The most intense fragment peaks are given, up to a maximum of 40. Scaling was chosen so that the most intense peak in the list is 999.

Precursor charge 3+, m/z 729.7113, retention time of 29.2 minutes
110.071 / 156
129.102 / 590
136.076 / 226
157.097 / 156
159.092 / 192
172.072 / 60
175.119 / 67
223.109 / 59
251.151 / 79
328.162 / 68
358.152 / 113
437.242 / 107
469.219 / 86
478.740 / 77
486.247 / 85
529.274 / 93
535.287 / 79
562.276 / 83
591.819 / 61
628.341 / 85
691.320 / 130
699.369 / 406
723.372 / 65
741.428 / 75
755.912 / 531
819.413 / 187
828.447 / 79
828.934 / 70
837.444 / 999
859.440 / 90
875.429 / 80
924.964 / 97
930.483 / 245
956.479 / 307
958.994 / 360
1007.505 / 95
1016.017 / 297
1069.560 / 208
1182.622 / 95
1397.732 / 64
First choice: GVNGWYLSQILHKEYHSR - 0.50; GVNGWYLSQLLHKEYHSR - 0.50
The sequence fits with Ile and with Leu.
Precursor neutral mass: 2186.112 Da
Fragment assignments for the first candidate: {"837.44": "y_13^2+", "129.10": "a_2", "755.91": "y_12^2+", "699.37": "y_11^2+", "958.99": "y_15^2+", "956.48": "y_7", "1016.02": "y_16^2+", "930.48": "y_14^2+", "136.08": "immonium Y", "1069.56": "y_8", "159.09": "immonium W", "819.41": "y_6", "110.07": "immonium H", "157.10": "b_2", "691.32": "y_5", "358.15": "int(NGW)", "1007.51": "y_16-17^2+", "562.28": "y_4", "251.15": "int(LH)", "535.29": "y_8^2+", "478.74": "y_7^2+", "828.93": "y_13-17^2+", "328.16": "b_4", "175.12": "y_1", "1397.73": "y_11", "591.82": "y_9^2+", "172.07": "int(NG)"}

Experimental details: Species in the dataset: Nitratidesulfovibrio vulgaris str. Hildenborough and Methanococcus maripaludis S2. The sample: treatment: monoculture; material: whole cells; medium: CCMA medium, anaerobic, 37 °C; time: stationary phase. Proteolysis: trypsin. Mass spectrometer Orbitrap Exploris 480, fragmentation HCD.